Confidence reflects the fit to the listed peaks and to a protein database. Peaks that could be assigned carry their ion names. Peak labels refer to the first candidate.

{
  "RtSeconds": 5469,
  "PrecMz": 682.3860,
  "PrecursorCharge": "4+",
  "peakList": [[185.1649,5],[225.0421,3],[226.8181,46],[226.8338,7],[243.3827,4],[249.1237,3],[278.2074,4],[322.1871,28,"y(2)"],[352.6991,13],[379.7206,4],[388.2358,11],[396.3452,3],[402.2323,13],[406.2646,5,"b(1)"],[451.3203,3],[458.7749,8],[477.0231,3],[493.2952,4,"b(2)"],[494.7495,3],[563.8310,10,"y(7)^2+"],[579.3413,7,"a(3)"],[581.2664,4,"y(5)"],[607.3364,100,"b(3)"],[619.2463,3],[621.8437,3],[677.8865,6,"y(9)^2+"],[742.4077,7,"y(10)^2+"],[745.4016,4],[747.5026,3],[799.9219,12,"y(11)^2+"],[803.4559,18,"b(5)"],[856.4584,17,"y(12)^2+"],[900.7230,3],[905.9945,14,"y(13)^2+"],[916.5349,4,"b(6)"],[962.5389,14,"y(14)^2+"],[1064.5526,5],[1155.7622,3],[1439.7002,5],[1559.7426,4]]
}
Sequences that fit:
- (+304.21)-TSNPVIVLDEIDK(+304.21)LGSDFR - 0.99
Elemental formula: C109[13C]14H202N26[15N]4O38; Theoretical neutral mass: 2725.5147 Da; Intensity explained: 60%; Protein's organism: Bdellovibrio bacteriovorus; Observed mass: 2725.515 Da; Order not fixed by the main ion series: P4-V5, I11-D12, K13-L14, G15-D17, F18-R19

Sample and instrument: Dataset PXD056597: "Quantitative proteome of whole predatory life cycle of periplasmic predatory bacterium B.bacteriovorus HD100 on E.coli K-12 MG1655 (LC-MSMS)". The sample analysed here came from Bdellovibrio bacteriovorus HD100. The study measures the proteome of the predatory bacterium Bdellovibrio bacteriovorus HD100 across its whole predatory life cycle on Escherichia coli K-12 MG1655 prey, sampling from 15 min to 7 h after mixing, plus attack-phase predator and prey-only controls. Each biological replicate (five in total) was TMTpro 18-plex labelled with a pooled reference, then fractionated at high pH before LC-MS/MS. Conditions of this sample: strain: HD100 and K-12 MG1655; material: cell pellet; genotype: wild type; medium: Ca/HEPES buffer. Peptides were generated by digestion with trypsin. Acquired on Orbitrap Fusion Lumos.